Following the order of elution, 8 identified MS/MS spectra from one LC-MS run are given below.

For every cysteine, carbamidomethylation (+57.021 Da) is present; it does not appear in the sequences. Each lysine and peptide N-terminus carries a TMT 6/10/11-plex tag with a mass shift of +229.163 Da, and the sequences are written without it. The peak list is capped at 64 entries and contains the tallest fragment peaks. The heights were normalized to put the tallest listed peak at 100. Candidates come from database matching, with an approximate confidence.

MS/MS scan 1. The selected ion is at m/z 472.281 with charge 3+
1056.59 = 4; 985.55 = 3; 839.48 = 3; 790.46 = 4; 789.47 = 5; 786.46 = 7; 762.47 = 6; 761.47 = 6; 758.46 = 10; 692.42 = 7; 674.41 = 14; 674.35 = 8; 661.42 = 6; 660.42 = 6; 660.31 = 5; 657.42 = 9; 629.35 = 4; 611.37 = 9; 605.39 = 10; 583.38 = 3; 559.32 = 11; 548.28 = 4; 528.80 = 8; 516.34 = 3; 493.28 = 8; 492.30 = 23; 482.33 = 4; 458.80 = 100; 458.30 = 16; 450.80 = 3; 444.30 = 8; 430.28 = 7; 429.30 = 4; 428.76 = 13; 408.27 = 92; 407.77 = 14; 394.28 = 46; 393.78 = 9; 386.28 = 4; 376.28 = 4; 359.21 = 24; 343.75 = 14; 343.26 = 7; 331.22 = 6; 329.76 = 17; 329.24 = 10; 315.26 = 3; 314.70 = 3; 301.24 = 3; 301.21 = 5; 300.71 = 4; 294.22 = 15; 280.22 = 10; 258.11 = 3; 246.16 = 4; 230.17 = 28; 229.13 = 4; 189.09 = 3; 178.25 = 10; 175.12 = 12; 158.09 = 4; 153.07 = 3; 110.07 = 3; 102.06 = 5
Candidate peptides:
  LREIDEAIAR, 0.99
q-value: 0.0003
From protein: AAA ATPase (Dhaf_2042, B8FRU1)
Protein's organism: Desulfitobacterium hafniense
Order not fixed by the main ion series: R2-E3
Fragment assignments: 230.17 (tag ion); 428.76 (b5^2+); 175.12 (y1); 559.32 (y5); 611.37 (b3-NH3); 528.80 (b7^2+); 493.28 (b6^2+); 674.35 (y6); 430.28 (y4); 343.26 (b1); 102.06 (Imm-E); 158.09 (y1-NH3); 1056.59 (b7); 229.13 (y2-NH3); 482.33 (b2-NH3); 246.16 (y2); 315.26 (a1); 314.70 (b3^2+); 839.48 (b5-NH3); 985.55 (b6)

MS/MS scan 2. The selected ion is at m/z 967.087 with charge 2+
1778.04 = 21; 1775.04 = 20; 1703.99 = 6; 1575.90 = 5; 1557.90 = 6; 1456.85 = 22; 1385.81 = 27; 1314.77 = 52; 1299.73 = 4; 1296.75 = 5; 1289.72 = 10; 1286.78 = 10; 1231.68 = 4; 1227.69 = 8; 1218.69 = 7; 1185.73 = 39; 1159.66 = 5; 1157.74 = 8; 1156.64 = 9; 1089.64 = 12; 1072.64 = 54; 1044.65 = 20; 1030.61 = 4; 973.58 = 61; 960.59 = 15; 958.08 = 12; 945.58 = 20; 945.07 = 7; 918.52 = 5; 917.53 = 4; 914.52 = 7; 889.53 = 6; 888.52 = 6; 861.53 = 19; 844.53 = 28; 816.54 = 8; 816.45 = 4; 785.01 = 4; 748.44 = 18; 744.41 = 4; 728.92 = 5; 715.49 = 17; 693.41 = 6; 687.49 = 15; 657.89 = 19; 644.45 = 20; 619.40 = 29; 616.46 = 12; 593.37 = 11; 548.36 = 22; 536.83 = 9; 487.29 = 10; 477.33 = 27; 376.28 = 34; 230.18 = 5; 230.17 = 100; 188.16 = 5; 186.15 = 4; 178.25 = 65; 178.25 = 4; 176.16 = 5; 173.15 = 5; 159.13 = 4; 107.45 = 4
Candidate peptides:
  GKAEEVIEAATK, 0.99
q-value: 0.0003
From protein: Nitrogen regulatory protein P-II (Dhaf_1144, B8G0Y8)
Protein's organism: Desulfitobacterium hafniense
Order not fixed by the main ion series: G1-K2
Fragment assignments: 230.17 (tag ion); 973.58 (b5); 1072.64 (b6); 1314.77 (b8); 1185.73 (b7); 376.28 (y1); 619.40 (y4); 844.53 (b4); 1385.81 (b9); 477.33 (y2); 548.36 (y3); 1456.85 (b10); 644.45 (b2); 945.58 (a5); 1044.65 (a6); 657.89 (b8^2+); 861.53 (y6); 748.44 (y5); 715.49 (b3); 960.59 (y7); 687.49 (a3); 1089.64 (y8); 958.08 (p-H2O^2+); 616.46 (a2); 593.37 (b7^2+); 1286.78 (a8); 1289.72 (y10); 536.83 (b6^2+); 816.54 (a4); 1157.74 (a7); 1218.69 (y9); 693.41 (b9^2+); 1557.90 (b11); 728.92 (b10^2+); 1296.75 (b8-H2O)

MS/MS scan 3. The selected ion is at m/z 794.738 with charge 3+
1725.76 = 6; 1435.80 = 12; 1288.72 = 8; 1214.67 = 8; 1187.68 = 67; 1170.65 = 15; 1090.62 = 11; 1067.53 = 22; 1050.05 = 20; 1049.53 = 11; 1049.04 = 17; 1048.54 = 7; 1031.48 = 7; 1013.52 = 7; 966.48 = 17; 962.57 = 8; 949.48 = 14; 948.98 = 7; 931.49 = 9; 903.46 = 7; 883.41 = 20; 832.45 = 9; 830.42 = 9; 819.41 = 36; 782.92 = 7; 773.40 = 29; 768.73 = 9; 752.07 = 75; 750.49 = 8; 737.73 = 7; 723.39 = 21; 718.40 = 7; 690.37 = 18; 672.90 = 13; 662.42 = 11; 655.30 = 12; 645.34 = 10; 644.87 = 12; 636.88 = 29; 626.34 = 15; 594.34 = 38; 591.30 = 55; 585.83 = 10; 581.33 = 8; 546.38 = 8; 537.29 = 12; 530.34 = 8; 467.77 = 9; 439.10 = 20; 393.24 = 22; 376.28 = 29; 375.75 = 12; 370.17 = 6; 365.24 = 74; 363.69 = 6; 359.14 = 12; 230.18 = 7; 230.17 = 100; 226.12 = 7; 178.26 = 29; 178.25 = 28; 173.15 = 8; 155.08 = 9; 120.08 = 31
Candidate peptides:
  YM[Oxidation]DVEFTPGAM[Oxidation]EAFRK, 0.90
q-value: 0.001
From protein: D-lactate dehydrogenase (Cytochrome) (Dhaf_4382, B8FVI5)
Protein's organism: Desulfitobacterium hafniense
Order not fixed by the main ion series: M2-D3, V4-E5, F6-T7, P8-E12, A13-R15
Fragment assignments: 230.17 (tag ion); 365.24 (a1); 1187.68 (y9-CH4SO); 591.30 (b3-CH4SO); 594.34 (y9-CH4SO^2+); 819.41 (b5-CH4SO); 120.08 (Imm-F); 376.28 (y1); 773.40 (p-CH4SO^3+); 1067.53 (b7-CH4SO); 393.24 (b1); 883.41 (b5); 690.37 (b4-CH4SO); 966.48 (b6-CH4SO); 626.34 (y9^2+); 655.30 (b3); 375.75 (y4^2+); 1435.80 (y11-CH4SO); 662.42 (y3-NH3); 1090.62 (y8-CH4SO); 750.49 (y4); 1288.72 (y10-CH4SO); 962.57 (y6-CH4SO)

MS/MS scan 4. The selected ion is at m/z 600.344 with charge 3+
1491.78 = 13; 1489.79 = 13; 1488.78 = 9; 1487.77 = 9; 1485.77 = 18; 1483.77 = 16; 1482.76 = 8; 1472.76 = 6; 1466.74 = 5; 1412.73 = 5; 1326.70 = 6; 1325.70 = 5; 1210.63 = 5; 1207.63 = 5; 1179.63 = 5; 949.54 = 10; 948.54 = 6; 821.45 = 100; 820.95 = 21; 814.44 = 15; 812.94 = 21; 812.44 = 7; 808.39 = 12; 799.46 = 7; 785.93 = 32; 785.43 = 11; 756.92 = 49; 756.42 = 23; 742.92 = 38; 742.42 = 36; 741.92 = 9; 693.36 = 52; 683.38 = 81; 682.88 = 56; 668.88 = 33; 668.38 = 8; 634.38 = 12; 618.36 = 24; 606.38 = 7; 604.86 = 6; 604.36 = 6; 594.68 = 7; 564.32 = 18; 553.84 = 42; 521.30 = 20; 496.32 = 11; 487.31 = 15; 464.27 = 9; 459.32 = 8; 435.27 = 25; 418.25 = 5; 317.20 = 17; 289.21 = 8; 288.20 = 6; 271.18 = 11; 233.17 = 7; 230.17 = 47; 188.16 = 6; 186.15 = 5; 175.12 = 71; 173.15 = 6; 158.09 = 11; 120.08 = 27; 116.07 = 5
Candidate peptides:
  SFGIKDEEFIR, 0.99
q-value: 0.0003
From protein: Precorrin-6y C5,15-methyltransferase (Decarboxylating), CbiE subunit (Dhaf_1296, B8G234)
Protein's organism: Desulfitobacterium hafniense
Order not fixed by the main ion series: none
Fragment assignments: 683.38 (b8^2+ isotope); 175.12 (y1); 682.88 (b8^2+); 693.36 (y5); 230.17 (tag ion); 553.84 (b6^2+); 120.08 (Imm-F); 435.27 (y3); 618.36 (b7^2+); 756.42 (b9^2+); 521.30 (b3); 564.32 (y4); 317.20 (b1); 634.38 (b4); 808.39 (y6); 496.32 (b5^2+); 271.18 (y2-NH3); 158.09 (y1-NH3); 464.27 (b2); 741.92 (y10^2+); 668.38 (y9^2+); 289.21 (a1); 606.38 (a4); 288.20 (y2); 418.25 (y3-NH3)

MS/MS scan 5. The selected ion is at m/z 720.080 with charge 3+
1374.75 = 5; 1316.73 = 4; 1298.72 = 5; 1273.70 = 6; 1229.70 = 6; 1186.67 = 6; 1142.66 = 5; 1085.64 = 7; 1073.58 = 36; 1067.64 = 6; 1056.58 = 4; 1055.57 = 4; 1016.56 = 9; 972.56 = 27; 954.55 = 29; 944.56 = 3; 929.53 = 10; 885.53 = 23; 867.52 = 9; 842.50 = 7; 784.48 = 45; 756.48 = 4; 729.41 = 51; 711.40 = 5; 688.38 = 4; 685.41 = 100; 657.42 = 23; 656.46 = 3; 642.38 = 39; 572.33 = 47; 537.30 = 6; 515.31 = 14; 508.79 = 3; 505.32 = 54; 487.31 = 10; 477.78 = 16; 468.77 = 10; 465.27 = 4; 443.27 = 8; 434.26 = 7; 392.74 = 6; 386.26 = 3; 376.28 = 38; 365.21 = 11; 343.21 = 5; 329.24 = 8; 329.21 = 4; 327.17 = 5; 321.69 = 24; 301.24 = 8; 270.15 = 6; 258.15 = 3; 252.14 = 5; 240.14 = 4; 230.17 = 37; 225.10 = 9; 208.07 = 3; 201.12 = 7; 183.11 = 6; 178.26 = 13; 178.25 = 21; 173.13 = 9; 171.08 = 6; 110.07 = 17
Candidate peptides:
  VGEGIVTSIGSSLSHEK, 0.99
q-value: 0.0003
From protein: Flotillin-like protein FloA (floA, B8FYJ9)
Protein's organism: Desulfitobacterium hafniense
Order not fixed by the main ion series: none
Fragment assignments: 685.41 (b5); 505.32 (y2); 729.41 (y4); 572.33 (b4); 784.48 (b6); 642.38 (y3); 376.28 (y1); 230.17 (tag ion); 1073.58 (y8); 954.55 (b8-H2O); 972.56 (b8); 321.69 (y3^2+); 885.53 (b7); 657.42 (a5); 110.07 (Imm-H); 515.31 (b3); 365.21 (y4^2+); 929.53 (y6); 487.31 (a3); 225.10 (int SH); 173.13 (int VT-CO); 1016.56 (y7); 867.52 (b7-H2O); 329.24 (b1); 301.24 (a1); 842.50 (y5); 201.12 (int VT); 1085.64 (b9); 1229.70 (b11); 537.30 (y8^2+); 183.11 (int VT-H2O); 1186.67 (y9); 1273.70 (y10); 1067.64 (b9-H2O); 1298.72 (b12-H2O); 1142.66 (b10); 1374.75 (y11); 711.40 (y4-H2O); 1316.73 (b12); 1056.58 (y8-H2O isotope); 465.27 (y6^2+); 756.48 (a6); 240.14 (int SIG-H2O); 1055.57 (y8-H2O); 258.15 (int SIG); 386.26 (b2); 508.79 (y7^2+); 944.56 (a8)

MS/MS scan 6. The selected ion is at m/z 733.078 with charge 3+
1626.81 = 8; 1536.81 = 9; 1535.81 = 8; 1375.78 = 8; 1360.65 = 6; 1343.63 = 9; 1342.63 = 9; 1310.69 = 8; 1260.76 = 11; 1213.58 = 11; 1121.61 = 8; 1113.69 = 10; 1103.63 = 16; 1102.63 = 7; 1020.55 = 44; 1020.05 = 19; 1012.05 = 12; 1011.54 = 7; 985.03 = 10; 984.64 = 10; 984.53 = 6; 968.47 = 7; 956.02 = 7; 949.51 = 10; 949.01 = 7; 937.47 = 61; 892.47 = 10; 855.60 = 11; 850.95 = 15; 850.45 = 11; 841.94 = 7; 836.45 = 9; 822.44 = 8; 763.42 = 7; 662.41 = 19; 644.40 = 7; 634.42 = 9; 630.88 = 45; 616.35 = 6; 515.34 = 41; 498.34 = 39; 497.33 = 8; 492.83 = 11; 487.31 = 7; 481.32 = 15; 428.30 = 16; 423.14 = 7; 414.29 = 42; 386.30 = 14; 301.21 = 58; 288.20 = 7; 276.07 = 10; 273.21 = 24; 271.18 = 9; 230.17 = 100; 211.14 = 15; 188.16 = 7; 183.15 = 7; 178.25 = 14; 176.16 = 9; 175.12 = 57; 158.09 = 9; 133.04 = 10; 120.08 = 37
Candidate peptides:
  AITFCDFEEKPLLR, 0.99
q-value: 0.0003
From protein: DEAD/DEAH box helicase domain protein (Dhaf_1595, B8FPB9)
Protein's organism: Desulfitobacterium hafniense
Order not fixed by the main ion series: P11-L12
Fragment assignments: 230.17 (tag ion); 937.47 (b6); 301.21 (b1); 175.12 (y1); 630.88 (y8^2+); 414.29 (b2); 515.34 (b3); 498.34 (y4); 120.08 (Imm-F); 273.21 (a1); 662.41 (b4); 428.30 (y5^2+); 481.32 (y4-NH3); 850.95 (b10^2+ isotope); 211.14 (int PL); 386.30 (a2); 1213.58 (b8); 1260.76 (y8); 855.60 (y5); 850.45 (b10^2+); 492.83 (y6^2+); 892.47 (y12^2+); 984.64 (y6); 133.04 (Imm-C(cam)); 949.51 (y13^2+ isotope); 1113.69 (y7); 276.07 (int CD); 271.18 (y2-NH3); 1343.63 (b9 isotope); 634.42 (a4); 1536.81 (y10 isotope); 158.09 (y1-NH3); 1342.63 (b9); 1535.81 (y10); 822.44 (b5); 1375.78 (y9); 497.33 (b3-H2O); 763.42 (int FEEK); 841.94 (y11^2+); 644.40 (b4-H2O); 288.20 (y2); 487.31 (int EK); 949.01 (y13^2+); 183.15 (int PL-CO); 423.14 (int FCD); 616.35 (int EEK)

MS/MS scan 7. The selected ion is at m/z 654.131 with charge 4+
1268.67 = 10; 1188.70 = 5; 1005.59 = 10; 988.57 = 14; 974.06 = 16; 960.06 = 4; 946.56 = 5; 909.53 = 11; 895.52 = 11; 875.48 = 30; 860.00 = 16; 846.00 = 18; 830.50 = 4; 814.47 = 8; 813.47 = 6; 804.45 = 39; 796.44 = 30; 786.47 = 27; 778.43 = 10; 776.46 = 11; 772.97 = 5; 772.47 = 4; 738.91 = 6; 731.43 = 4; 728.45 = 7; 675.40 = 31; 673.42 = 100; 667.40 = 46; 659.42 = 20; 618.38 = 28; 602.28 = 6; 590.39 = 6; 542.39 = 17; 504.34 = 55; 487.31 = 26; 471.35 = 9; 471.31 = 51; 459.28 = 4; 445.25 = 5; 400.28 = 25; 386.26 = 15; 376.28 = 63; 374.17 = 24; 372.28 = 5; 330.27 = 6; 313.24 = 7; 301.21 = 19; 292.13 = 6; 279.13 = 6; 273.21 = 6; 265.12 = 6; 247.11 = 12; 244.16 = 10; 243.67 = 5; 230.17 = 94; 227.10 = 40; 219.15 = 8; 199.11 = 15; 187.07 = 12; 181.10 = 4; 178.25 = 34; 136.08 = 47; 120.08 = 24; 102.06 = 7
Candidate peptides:
  AVAFGEALKPEFVEYQK, 0.99
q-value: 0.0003
From protein: Serine hydroxymethyltransferase (glyA, B8FZ69)
Protein's organism: Desulfitobacterium hafniense
Order not fixed by the main ion series: P10-E11
Fragment assignments: 673.42 (b9^2+); 230.17 (tag ion); 376.28 (y1); 504.34 (y2); 471.31 (b3); 136.08 (Imm-Y); 667.40 (y3); 227.10 (int PE); 804.45 (b6); 675.40 (b5); 875.48 (b7); 796.44 (y4); 618.38 (b4); 786.47 (b11^2+); 487.31 (y2-NH3); 400.28 (b2); 120.08 (Imm-F); 374.17 (int PEF); 301.21 (b1); 542.39 (int ALK); 860.00 (b12^2+); 974.06 (b14^2+); 199.11 (int PE-CO); 988.57 (b8); 187.07 (int GE); 895.52 (y5); 776.46 (a6); 909.53 (b13^2+); 1268.67 (y8); 244.16 (y2-NH3^2+); 778.43 (y4-H2O); 471.35 (int LK); 102.06 (Imm-E); 813.47 (y9^2+); 273.21 (a1); 602.28 (int PEFVE); 590.39 (a4); 292.13 (int YQ); 372.28 (a2); 731.43 (int KPEF)

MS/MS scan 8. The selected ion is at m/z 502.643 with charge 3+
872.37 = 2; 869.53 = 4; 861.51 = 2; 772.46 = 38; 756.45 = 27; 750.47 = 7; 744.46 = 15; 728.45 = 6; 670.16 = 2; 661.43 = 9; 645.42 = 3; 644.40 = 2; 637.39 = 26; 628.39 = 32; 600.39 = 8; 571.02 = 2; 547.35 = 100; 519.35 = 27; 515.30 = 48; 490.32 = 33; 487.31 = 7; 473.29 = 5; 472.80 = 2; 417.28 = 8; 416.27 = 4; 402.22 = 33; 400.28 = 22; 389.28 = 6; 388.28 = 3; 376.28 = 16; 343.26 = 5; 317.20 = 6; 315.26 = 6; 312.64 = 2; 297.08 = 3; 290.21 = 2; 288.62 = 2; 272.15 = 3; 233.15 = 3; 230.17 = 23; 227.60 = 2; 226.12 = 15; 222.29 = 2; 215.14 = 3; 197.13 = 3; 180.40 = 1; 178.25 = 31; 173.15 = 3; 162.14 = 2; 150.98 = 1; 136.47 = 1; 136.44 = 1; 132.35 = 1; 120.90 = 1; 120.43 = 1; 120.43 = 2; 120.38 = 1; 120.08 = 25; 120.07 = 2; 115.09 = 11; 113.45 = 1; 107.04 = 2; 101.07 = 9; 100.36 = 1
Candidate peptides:
  GDLIQLFNK, 0.99
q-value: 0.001
From protein: DNA mismatch repair protein MutS (mutS, B8FWE9)
Protein's organism: Desulfitobacterium hafniense
Order not fixed by the main ion series: G1-D2
Fragment assignments: 515.30 (b3); 402.22 (b2); 490.32 (y2); 628.39 (b4); 756.45 (b5); 637.39 (y3); 120.08 (Imm-F); 230.17 (tag ion); 376.28 (y1); 101.07 (Imm-Q); 600.39 (a4); 750.47 (y4); 487.31 (a3); 728.45 (a5); 473.29 (y2-NH3); 869.53 (b6); 861.51 (y5-NH3)

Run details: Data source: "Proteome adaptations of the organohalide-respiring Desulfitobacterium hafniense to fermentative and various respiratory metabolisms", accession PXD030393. The biological source of the sample is Desulfitobacterium hafniense DCB-2. Experimental condition: strain: DCB-2; material: cells; extract: OFF-Gel peptide fraction; fraction: 03. Proteins were digested with trypsin. Which instrument and fragmentation? Orbitrap Fusion Lumos and HCD.